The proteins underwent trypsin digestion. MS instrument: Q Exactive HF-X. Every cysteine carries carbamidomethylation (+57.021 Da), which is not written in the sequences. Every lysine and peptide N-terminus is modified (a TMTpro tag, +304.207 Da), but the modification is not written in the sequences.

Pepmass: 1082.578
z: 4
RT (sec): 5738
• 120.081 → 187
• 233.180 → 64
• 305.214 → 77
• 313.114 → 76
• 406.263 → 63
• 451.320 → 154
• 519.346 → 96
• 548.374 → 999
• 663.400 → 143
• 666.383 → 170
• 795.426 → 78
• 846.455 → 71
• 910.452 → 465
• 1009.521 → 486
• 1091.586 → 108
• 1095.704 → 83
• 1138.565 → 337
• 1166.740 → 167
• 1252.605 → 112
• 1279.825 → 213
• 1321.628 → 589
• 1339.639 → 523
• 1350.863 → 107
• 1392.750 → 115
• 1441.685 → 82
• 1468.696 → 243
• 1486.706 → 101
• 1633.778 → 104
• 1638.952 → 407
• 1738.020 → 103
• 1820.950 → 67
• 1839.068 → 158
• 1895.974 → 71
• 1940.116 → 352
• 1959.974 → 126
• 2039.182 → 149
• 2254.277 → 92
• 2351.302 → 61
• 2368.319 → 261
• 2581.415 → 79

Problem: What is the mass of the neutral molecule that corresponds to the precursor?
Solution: From (m/z − 1.00728) × 4 we get 4326.283 Da.

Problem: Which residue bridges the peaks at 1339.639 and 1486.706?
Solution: Gap 147.067: phenylalanine (F), residue mass 147.068.

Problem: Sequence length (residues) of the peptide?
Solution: 30 residues in total.

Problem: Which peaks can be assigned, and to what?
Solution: y1 +K 451.320; y2 +P 548.374; y3 +D 663.400; y4 +K 1095.704; y5 +A 1166.740; y6 +L 1279.825; y7 +A 1350.863; y9 +CQ 1638.952; y10 +V 1738.020; y11 +T 1839.068; y12 +T 1940.116; y13 +V 2039.182; y15 +SQ 2254.277; y16 +N 2368.319; y18 +NV 2581.415; b1 +T 406.263; b2 +L 519.346; b3 +M[Oxidation] 666.383; b4 +E 795.426; b5 +D 910.452; b6 +V 1009.521; b7 +E 1138.565; b8 +N 1252.605; b9 +S 1339.639; b10 +F 1486.706; b11 +F 1633.778; b14 +LNV 1959.974; y16-NH3 2351.302; y28-H2O(2+) 1895.974; b5-CH4SO 846.455; b9-H2O 1321.628; b10-H2O 1468.696; F immonium 120.081; cleaved tag 305.214

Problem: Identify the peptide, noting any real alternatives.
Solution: {"TLM[Oxidation]EDVENSFFLNVNSQVTTVCQALAKDPK": "99%"}

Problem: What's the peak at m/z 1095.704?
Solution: The peak at m/z 1095.704 belongs to y4, i.e. the last 4 residues (KDPK), charge 1+.